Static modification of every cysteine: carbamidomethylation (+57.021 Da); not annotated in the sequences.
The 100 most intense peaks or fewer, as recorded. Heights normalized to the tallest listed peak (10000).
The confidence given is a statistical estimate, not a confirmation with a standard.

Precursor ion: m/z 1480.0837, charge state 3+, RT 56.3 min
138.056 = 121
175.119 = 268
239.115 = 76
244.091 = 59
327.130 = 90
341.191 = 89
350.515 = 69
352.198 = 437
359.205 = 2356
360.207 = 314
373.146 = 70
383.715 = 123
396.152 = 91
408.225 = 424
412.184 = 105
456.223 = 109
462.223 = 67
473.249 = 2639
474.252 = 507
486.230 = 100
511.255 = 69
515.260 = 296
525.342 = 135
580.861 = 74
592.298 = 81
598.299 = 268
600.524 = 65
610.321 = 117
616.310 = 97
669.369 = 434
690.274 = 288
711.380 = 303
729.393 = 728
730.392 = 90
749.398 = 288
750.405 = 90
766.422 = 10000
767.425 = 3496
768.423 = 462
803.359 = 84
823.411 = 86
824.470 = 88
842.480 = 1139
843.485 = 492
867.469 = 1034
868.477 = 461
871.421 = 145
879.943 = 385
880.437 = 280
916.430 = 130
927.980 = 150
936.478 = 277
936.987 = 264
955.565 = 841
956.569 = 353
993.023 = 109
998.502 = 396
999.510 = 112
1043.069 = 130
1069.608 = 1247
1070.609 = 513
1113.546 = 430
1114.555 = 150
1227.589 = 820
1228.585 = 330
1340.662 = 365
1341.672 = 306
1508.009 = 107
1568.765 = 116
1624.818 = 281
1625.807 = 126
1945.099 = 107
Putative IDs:
  THLYTLILNPDNSFEILVDQSVVNSGNLLNDMTPPVNPSR picked at isotope +1 (fairly high)
PTMs: none
Calculated monoisotopic mass: 4436.2322 Da
Bonds covered: 22 of 39
Protein match: Calnexin (CANX, P27824)
Species: Homo sapiens
Neutral mass: 4437.229 Da (M+1 peak)
Peak annotations:
175.119,y1
239.115,b2
244.091,internal-DQ
327.130,internal-NPD
341.191,y3-18
352.198,b3
359.205,y3
360.207,y3 isotope
373.146,internal-NSGN
383.715,y7^2
408.225,internal-PPVN
456.223,y4-17
473.249,y4
474.252,y4 isotope
515.260,b4
598.299,b5-18
616.310,b5
669.369,y6
690.274,internal-PDNSFE
711.380,b6-18
729.393,b6
730.392,b6 isotope
749.398,y7-17
750.405,y7-17 isotope
766.422,y7
767.425,y7 isotope
768.423,y7 2nd isotope
824.470,b7-18
842.480,b7
843.485,b7 isotope
867.469,y8
868.477,y8 isotope
871.421,b15-17^2
879.943,b15^2
880.437,b15^2 isotope
927.980,b16-17^2
936.478,b16^2
936.987,b16^2 isotope
955.565,b8
956.569,b8 isotope
993.023,b17^2
998.502,y9
999.510,y9 isotope
1069.608,b9
1070.609,b9 isotope
1113.546,y10
1114.555,y10 isotope
1227.589,y11
1228.585,y11 isotope
1340.662,y12
1341.672,y12 isotope
1624.818,y15

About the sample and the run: Taxon: Homo sapiens. Digestion was done with trypsin. Fragmentation mode: HCD.